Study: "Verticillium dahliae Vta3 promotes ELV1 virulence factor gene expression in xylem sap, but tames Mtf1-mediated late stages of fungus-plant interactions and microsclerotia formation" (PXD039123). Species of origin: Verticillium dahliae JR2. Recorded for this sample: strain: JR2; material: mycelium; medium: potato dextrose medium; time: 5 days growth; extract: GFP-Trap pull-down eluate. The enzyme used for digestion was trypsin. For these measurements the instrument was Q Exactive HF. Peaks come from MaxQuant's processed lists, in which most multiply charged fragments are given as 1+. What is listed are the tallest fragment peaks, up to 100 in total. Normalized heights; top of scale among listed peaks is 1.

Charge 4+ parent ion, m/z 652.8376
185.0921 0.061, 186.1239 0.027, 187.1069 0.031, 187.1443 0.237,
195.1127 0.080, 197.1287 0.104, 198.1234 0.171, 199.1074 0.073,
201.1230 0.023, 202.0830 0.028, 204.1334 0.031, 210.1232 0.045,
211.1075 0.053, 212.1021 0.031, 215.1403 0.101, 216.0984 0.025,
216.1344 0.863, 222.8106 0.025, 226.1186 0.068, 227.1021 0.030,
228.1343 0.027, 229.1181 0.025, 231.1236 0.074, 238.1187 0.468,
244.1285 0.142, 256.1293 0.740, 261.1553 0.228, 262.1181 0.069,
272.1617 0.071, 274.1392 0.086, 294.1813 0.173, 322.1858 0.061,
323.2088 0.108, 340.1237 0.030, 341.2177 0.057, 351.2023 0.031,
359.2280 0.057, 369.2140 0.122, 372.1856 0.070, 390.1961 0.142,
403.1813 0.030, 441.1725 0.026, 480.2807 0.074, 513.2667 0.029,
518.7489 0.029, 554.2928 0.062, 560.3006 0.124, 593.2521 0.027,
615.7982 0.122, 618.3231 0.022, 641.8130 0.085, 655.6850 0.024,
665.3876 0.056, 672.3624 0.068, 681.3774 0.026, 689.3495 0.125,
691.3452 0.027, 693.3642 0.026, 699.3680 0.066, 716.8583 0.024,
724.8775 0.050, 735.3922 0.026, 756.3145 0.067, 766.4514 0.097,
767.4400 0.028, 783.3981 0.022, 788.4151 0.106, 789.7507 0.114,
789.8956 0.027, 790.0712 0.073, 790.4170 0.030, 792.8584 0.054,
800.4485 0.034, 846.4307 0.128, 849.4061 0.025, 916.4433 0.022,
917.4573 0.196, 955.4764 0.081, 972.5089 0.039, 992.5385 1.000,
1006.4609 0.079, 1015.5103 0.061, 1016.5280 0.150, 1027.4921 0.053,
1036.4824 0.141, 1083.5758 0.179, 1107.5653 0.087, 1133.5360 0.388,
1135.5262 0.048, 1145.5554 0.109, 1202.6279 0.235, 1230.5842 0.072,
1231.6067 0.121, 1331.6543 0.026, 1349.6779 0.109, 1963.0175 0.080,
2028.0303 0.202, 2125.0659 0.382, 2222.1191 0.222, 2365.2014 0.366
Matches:
- ATTLPPPVYHVTSHDPETGKSVFK - 99%
Calculated mass: 2607.3333 Da | Error: -4.6 ppm | Backbone bonds with an ion: 16 of 23 | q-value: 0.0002 | Species: Verticillium dahliae | Order taken from the database: P7-V8, Y9-V11, S13-H14, P16-E17, G19-K20
Fragment assignments: 992.5385: y9, 256.1293: b3-H2O, 2125.0659: y19, 2222.1191: y20, 2028.0303: y18, 294.1813: y2, 846.4307: y23+++, 369.2140: b4-H2O, 1231.6067: b23++, 197.1287: y3++, 766.4514: y7, 1107.5653: y10, 274.1392: b3, 480.2807: y4, 554.2928: y10++, 665.3876: y6, 340.1237: int(SHD), 513.2667: int(PETGK), 441.1725: int(TSHD), 1331.6543: y12, 716.8583: y13++, 916.4433: y16++